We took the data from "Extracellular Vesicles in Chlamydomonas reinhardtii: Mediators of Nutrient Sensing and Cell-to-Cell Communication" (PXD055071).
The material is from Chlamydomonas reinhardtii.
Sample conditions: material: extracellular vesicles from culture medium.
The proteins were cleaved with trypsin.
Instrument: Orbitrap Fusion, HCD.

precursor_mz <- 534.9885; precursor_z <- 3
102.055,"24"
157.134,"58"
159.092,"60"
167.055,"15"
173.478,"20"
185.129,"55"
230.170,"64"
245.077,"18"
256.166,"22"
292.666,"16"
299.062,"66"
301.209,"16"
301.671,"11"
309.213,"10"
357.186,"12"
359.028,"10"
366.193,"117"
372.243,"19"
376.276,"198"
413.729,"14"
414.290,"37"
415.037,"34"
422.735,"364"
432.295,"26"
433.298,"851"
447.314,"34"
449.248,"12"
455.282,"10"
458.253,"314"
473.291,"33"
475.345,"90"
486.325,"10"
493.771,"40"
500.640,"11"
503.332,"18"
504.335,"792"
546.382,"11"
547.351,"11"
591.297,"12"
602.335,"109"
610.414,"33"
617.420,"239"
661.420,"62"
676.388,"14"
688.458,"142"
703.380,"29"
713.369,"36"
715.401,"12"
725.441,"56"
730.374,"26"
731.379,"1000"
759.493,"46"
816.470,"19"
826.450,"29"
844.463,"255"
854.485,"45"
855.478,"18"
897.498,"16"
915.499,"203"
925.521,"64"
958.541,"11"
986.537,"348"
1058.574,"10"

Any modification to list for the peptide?
Reportable modification: yes; a TMT 6/10/11-plex tag on the N-terminus and a TMT 6/10/11-plex tag on K12.

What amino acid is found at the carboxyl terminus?
Lysine [K].

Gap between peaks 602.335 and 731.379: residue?
The distance between the peaks is 129.044, which fits the residue mass of glutamate (E), 129.043.

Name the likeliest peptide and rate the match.
- (+229.16)-AATEELAALAGK(+229.16), probability 0.99

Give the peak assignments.
102.055 = immonium E, 157.134 = LA-CO internal, 185.129 = LA internal, 230.170 = whole tag, 256.166 = LAA internal, 301.209 = b1+, 309.213 = y4++, 372.243 = b2+, 376.276 = y1+, 433.298 = y2+, 455.282 = b3-H2O+, 473.291 = b3+, 486.325 = y3-H2O+, 504.335 = y3+, 602.335 = b4+, 617.420 = y4+, 688.458 = y5+, 703.380 = a5+, 713.369 = b5-H2O+, 731.379 = b5+, 759.493 = y6+, 816.470 = a6+, 826.450 = b6-H2O+, 844.463 = b6+, 915.499 = b7+, 958.541 = a8+, 986.537 = b8+

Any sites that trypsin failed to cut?
Count: 0.